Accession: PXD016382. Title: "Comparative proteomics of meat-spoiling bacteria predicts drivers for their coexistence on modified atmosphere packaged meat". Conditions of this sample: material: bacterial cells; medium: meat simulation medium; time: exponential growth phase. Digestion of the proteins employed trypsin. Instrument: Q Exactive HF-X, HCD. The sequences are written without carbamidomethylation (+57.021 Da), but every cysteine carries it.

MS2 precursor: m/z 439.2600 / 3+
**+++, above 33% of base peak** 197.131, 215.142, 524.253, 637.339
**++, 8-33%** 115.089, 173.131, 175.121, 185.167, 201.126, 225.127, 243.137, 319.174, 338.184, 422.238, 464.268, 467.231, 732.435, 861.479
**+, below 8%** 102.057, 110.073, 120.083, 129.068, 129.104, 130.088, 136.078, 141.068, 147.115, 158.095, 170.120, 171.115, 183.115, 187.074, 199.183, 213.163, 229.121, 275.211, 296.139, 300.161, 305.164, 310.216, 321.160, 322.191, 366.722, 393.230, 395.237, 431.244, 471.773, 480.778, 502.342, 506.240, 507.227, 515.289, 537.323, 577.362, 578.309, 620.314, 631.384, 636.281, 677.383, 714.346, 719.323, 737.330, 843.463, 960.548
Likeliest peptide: ELIVETENLKK, 0.99
Chemical formula: C58H102N14O20
Error: +14.2 ppm
Explained intensity: 29%
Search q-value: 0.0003
From protein: Serine--tRNA ligase (serS, A0AAW8RA39)
Position in protein: 40-50
Taxon: Carnobacterium divergens
Measured neutral mass: 1314.758 Da
Residues the ladder does not order: E1-L2, N8-L9
Labelled peaks: 102.06 a1, 129.10 y1-H2O, 130.09 y1-NH3, 147.12 y1, 215.14 a2, 225.13 b2-H2O, 243.14 b2, 275.21 y2, 366.72 y6^2, 422.24 y7-H2O^2, 431.24 y7^2, 471.77 y8-H2O^2, 480.78 y8^2, 502.34 y4, 537.32 y9^2, 631.38 y5, 732.44 y6, 843.46 y7-H2O, 861.48 y7, 960.55 y8
Probably co-isolated: GTHPENTLAAFR [z=3] - 175.12 y1, 296.14 b3, 322.19 y2, 393.23 y3, 464.27 y4, 636.28 b6, 737.33 b7